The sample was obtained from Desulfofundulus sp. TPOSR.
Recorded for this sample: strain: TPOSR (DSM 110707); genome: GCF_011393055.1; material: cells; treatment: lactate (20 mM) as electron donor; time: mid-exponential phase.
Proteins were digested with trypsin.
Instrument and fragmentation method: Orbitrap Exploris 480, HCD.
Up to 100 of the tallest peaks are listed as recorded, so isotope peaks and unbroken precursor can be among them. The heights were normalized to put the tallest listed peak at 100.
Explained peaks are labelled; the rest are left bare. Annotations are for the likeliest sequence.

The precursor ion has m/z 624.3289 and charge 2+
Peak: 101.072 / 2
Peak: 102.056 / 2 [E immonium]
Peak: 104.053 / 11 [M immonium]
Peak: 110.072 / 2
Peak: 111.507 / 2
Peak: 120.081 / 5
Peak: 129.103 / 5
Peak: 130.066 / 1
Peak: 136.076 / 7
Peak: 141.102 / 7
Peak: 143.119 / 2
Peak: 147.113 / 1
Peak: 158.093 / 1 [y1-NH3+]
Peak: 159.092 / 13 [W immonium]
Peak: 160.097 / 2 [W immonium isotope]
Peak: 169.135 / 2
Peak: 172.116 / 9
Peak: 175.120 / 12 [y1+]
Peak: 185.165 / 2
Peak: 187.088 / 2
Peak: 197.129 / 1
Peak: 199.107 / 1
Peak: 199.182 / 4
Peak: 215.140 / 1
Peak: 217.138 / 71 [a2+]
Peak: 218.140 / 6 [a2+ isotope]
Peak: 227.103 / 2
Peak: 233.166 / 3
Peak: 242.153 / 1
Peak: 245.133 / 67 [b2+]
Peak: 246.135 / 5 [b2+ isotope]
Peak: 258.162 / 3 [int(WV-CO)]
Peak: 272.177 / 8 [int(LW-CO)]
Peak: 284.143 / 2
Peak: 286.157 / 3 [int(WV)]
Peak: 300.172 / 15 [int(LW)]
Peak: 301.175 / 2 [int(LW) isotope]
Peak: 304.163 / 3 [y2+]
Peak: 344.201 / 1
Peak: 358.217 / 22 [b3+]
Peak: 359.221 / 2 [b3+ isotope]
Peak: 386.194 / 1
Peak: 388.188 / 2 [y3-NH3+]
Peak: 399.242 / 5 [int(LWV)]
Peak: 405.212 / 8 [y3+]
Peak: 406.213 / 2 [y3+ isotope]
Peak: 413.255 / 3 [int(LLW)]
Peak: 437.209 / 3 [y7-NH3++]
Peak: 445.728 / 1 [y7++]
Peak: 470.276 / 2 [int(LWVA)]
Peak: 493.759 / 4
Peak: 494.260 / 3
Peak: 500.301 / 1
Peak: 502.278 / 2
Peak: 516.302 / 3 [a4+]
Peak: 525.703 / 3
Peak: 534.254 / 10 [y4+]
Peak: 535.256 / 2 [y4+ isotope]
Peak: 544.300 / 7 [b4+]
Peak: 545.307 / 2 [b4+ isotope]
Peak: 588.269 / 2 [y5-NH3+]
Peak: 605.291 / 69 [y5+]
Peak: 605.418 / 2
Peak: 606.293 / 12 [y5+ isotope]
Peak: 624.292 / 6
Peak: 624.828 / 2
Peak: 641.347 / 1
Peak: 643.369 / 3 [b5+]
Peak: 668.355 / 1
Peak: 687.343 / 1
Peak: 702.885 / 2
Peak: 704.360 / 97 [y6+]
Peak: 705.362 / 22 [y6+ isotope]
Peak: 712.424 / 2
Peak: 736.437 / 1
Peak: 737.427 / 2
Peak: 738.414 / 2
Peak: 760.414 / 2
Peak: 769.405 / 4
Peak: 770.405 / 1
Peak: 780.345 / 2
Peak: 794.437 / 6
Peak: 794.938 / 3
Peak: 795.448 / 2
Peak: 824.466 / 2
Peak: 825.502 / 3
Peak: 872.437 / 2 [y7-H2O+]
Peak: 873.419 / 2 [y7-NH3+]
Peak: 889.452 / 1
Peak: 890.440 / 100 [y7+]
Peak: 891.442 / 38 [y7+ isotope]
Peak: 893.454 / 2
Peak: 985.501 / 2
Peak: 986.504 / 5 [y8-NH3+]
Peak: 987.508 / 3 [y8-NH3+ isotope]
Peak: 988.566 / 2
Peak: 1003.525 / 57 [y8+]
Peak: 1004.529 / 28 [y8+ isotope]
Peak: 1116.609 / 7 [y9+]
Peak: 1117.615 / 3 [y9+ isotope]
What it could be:
- MLLWVAETER (confidence 0.99)
Formula: C56H90N14O16S
Calculated mass: 1246.6380 Da
Backbone bonds with an ion: 9 of 9
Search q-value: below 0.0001
Measured neutral mass: 1246.643 Da
Residues whose order the peaks leave open: none